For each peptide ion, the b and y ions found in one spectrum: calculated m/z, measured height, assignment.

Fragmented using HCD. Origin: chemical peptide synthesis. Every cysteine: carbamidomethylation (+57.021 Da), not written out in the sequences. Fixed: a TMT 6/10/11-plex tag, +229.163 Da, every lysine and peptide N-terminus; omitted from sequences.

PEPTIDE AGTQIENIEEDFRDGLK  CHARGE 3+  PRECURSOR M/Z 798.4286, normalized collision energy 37
120.081 = 0.040 imm(F)
301.207 = 0.120 b1+
358.229 = 0.060 b2+
376.276 = 0.160 y1+
409.258 = 0.020 y5++
459.276 = 0.080 b3+
482.793 = 1.000 y6++
489.360 = 0.030 y2+
540.306 = 0.080 y7++
546.381 = 0.230 y3+
587.335 = 0.230 b4+
604.827 = 0.090 y8++
661.408 = 0.130 y4+
669.349 = 0.020 y9++
700.419 = 0.110 b5+
725.891 = 0.020 y10++
782.912 = 0.060 y11++
829.462 = 0.110 b6+
847.433 = 0.030 y12++
866.939 = 0.020 b13++
903.975 = 0.030 y13++
924.452 = 0.060 b14++
943.505 = 0.120 b7+
964.578 = 0.060 y6+
968.005 = 0.020 y14++
1009.505 = 0.020 b16++
1018.529 = 0.050 y15++
1047.039 = 0.050 y16++
1056.589 = 0.040 b8+
1079.605 = 0.010 y7+
1185.631 = 0.030 b9+
1208.647 = 0.010 y8+
1314.674 = 0.020 b10+
1337.690 = 0.020 y9+
1429.701 = 0.090 b11+
1564.817 = 0.010 y11+
1693.859 = 0.010 y12+

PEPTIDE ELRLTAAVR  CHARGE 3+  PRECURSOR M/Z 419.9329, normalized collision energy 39
175.119 = 1.000 y1+
274.187 = 0.090 y2+
314.703 = 0.300 b3++
345.224 = 0.320 y3+
359.213 = 0.670 b1+
371.245 = 0.020 b4++
393.751 = 0.060 y7++
416.262 = 0.570 y4+
421.768 = 0.130 b5++
450.293 = 0.640 y8++
457.287 = 0.400 b6++
472.297 = 0.280 b2+
492.806 = 0.630 b7++
517.309 = 0.580 y5+
542.340 = 0.130 b8++
630.393 = 0.330 y6+
913.567 = 0.020 b6+
984.604 = 0.030 b7+

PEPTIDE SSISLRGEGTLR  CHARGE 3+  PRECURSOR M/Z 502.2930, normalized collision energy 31
175.119 = 0.100 y1+
437.271 = 0.020 b6++
446.272 = 0.020 y4+
451.264 = 1.000 y8++
517.318 = 0.020 b3+
530.303 = 0.010 b8++
604.350 = 0.030 b4+
609.338 = 0.050 b10++
632.336 = 0.040 y6+
665.880 = 0.060 b11++

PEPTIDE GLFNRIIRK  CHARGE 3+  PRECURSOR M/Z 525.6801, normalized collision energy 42
287.192 = 0.119 b1+
376.276 = 1.000 y1+
379.776 = 0.060 y4++
400.276 = 0.250 b2+
409.248 = 0.190 b5++
457.827 = 0.036 y5++
465.790 = 0.024 b6++
522.332 = 0.060 b7++
547.344 = 0.202 b3+
588.382 = 0.119 y7++
600.382 = 0.190 b8++
645.461 = 0.036 y3+
661.387 = 0.131 b4+
758.545 = 0.048 y4+
817.488 = 0.024 b5+

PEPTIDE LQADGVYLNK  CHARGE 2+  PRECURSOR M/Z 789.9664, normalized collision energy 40
343.254 = 1.000 b1+
376.276 = 0.670 y1+
471.313 = 0.810 b2+
490.319 = 0.610 y2+
542.350 = 0.180 b3+
603.403 = 0.390 y3+
657.377 = 0.990 b4+
714.398 = 0.680 b5+
766.466 = 0.390 y4+
813.467 = 0.520 b6+
865.534 = 0.050 y5+
922.556 = 0.330 y6+
976.530 = 0.220 b7+
1037.583 = 0.080 y7+
1089.614 = 0.070 b8+
1108.620 = 0.080 y8+
1203.657 = 0.040 b9+
1236.679 = 0.040 y9+

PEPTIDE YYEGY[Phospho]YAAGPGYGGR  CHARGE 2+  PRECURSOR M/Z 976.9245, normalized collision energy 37
175.119 = 0.290 y1+
232.140 = 0.100 y2+
289.162 = 0.230 y3+
393.234 = 1.000 b1+
452.225 = 0.140 y4+
509.247 = 0.070 y5+
556.297 = 0.430 b2+
606.299 = 0.430 y6+
663.321 = 0.500 y7+
685.339 = 0.440 b3+
734.358 = 0.280 y8+
742.361 = 0.240 b4+
805.395 = 0.170 y9+
968.458 = 0.240 y10+
985.391 = 0.230 b5+
1148.454 = 0.210 b6+
1219.491 = 0.220 b7+
1268.510 = 0.210 y12+
1290.528 = 0.130 b8+
1347.550 = 0.130 b9+
1397.552 = 0.030 y13+
1444.602 = 0.010 b10+
1501.624 = 0.020 b11+
1560.615 = 0.150 y14+
1778.730 = 0.050 b14+

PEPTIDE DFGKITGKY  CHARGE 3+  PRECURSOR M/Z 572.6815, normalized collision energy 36
182.081 = 0.030 y1+
345.197 = 0.670 b1+
453.776 = 0.360 b4++
492.266 = 0.170 b2+
510.318 = 0.250 b5++
539.339 = 0.150 y2+
549.287 = 0.130 b3+
560.842 = 0.180 b6++
584.379 = 0.090 y6++
589.353 = 0.090 b7++
596.361 = 0.440 y3+
612.889 = 0.280 y7++
686.424 = 1.000 y8++
697.408 = 0.750 y4+
810.492 = 0.370 y5+
906.545 = 0.060 b4+
1019.629 = 0.050 b5+